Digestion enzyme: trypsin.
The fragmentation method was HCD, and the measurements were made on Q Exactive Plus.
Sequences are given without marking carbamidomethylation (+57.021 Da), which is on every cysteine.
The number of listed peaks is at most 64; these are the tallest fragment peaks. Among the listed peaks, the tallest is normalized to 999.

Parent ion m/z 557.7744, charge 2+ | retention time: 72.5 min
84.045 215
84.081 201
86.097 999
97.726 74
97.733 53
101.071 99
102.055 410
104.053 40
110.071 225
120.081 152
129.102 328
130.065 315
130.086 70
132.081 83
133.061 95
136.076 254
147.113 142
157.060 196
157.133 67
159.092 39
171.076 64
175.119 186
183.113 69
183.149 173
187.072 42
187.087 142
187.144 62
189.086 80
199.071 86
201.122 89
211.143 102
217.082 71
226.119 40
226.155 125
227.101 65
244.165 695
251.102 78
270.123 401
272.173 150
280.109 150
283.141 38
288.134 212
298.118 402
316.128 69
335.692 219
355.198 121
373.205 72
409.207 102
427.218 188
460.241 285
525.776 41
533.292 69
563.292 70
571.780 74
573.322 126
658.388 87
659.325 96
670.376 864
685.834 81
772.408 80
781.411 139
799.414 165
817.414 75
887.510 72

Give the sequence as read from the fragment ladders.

At charge 2+, a precursor m/z of 557.7744 gives a neutral mass of 1113.534 Da.

We read the y series from the C-terminus, starting from water plus a proton (19.018):
y1 147.113: +128.095 = K
y2 244.165: +97.052 = P
y3 373.205: +129.040 = E
y4 460.241: +87.036 = S
y5 573.322: +113.081 = L/I
y6 670.376: +97.054 = P
y7 799.414: +129.038 = E
Intact peptide (MH+) less the final y ion: 315.13 = a gap that could be E + W

So far the sequence reads {315.13}EPLSEPK, with masses in place of the unread parts. I and L are not distinguished.

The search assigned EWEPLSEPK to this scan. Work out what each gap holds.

315.13: EW, 315.122 by calculation
The whole peptide comes to 1113.534 Da, against 1113.534 measured.

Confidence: 0.99
What each peak is:
y1: 147.113
y2: 244.165
y3: 373.205
y4: 460.241
y5: 573.322
y6: 670.376
y6 2+: 335.692
y7: 799.414
b2: 316.128
y1-H2O: 129.102
y1-NH3: 130.086
y2-H2O: 226.155
y3-H2O: 355.198
y7-H2O: 781.411
b2-H2O: 298.118
a1: 102.055
a2: 288.134
int(LS-H2O): 183.113
int(PL-CO): 183.149
int(SE-CO): 189.086
int(SE-H2O): 199.071
int(LS): 201.122
int(PL): 211.143
int(SE): 217.082
int(EP): 227.101
int(EPLS): 427.218
imm E-H2O: 84.045
imm K-NH3: 84.081
imm L/I: 86.097
imm W: 159.092